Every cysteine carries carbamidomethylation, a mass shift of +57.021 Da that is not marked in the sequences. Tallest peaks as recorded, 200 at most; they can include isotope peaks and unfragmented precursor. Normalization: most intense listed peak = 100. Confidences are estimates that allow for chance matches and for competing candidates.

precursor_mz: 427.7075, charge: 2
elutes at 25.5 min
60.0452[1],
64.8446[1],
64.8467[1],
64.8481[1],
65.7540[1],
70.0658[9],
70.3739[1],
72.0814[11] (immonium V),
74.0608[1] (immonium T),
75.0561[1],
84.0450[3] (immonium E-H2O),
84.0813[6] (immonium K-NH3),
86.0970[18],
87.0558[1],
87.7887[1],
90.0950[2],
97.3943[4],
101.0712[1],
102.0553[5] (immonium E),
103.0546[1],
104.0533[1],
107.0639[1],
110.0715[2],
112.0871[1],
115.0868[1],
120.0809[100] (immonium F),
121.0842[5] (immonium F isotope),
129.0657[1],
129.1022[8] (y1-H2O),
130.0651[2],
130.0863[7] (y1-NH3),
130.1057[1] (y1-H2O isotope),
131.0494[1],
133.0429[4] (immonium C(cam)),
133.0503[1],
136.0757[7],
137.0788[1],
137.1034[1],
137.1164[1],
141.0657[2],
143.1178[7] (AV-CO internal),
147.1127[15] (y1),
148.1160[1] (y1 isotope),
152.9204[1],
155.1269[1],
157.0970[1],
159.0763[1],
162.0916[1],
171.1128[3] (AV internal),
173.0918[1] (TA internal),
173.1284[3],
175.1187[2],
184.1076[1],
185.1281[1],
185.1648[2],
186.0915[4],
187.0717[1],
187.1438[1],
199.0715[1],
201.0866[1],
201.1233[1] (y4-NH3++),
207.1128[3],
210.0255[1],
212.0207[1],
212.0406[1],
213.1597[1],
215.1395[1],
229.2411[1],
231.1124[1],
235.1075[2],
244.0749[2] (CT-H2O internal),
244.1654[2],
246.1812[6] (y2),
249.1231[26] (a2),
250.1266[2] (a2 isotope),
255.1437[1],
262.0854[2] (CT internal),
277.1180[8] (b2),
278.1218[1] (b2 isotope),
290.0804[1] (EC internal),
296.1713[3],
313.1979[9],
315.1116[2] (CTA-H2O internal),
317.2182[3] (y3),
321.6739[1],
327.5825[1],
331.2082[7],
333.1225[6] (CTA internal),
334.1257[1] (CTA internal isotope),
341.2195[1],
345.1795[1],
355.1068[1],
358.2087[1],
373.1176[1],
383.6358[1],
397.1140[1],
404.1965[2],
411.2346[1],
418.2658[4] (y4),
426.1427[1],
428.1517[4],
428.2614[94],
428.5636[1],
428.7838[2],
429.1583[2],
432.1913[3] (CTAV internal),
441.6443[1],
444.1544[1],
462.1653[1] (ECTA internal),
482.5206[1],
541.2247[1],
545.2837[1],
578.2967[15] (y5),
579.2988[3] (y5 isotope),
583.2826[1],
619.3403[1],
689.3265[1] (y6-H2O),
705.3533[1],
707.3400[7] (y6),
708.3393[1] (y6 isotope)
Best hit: FECTAVK [99%]
Chemical formula: C37H59N9O12S | Share of listed intensity explained: 55% | Termini: one end was not made by the enzyme | Residues the ladder does not order: none

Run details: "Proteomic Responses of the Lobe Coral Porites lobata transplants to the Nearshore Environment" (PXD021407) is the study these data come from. organism=Porites lobata. Coral host S9 fraction in 6 M urea, centrifuged to remove zooxanthellae; reduced, alkylated, trypsin-digested; nanoLC C18 (5-35% acetonitrile, 90 min) on Q Exactive, top-20 DDA, triplicate injections, QC every 5th injection. Sample conditions: material: coral fragment; extract: host S9 post-mitochondrial protein fraction, tryptic digest. Digestion enzyme: trypsin. Fragmentation was carried out by HCD, with Q Exactive as the instrument.